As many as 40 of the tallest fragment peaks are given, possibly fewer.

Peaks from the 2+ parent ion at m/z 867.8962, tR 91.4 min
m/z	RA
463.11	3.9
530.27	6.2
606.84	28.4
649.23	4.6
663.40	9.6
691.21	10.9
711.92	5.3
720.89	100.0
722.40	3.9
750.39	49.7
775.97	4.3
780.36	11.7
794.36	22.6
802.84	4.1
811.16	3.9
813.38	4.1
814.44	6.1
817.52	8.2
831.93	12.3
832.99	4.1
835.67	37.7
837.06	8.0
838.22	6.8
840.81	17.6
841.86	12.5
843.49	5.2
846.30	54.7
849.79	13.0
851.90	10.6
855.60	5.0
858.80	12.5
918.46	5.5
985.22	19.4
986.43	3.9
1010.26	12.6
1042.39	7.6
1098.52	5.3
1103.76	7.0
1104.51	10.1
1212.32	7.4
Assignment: (tmt)-YHGYPYSDLDFE
Reliability: confident
Mods: a TMT 6/10/11-plex tag on the N-terminus | Monoisotopic mass: 1733.7776 Da | Share of listed intensity explained: 48% | Bonds covered: 7 of 11 | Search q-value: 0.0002 | From protein: Dolichyl-diphosphooligosaccharide--protein glycosyltransferase subunit TUSC3 (TUSC3, Q13454) | Protein's organism: Homo sapiens | Measured neutral mass: 1733.778 Da | Residues the ladder does not order: Y1-H2, G3-Y4, P5-Y6, S7-D8
Fragment assignments: b2 530.27, b8++ 606.84, b9++ 663.40, b10++ 720.89, a4 722.40, b4 750.39, b11++ 794.36, precursor-H2O++ 858.80, y8 985.22, b6 1010.26, b8 1212.32

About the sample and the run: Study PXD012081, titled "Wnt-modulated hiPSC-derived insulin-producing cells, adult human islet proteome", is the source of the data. Source organism: Homo sapiens. Recorded for this sample: run type: fraction series; material: hiPSC-derived pancreatic endocrine cells and adult pancreatic islets (mixed in TMT pool); extract: basic pH reversed-phase peptide fraction. Proteolytic enzyme: trypsin. Which instrument and fragmentation? Orbitrap Fusion and CID. Fragments were measured at unit resolution, so match them within 0.5 m/z.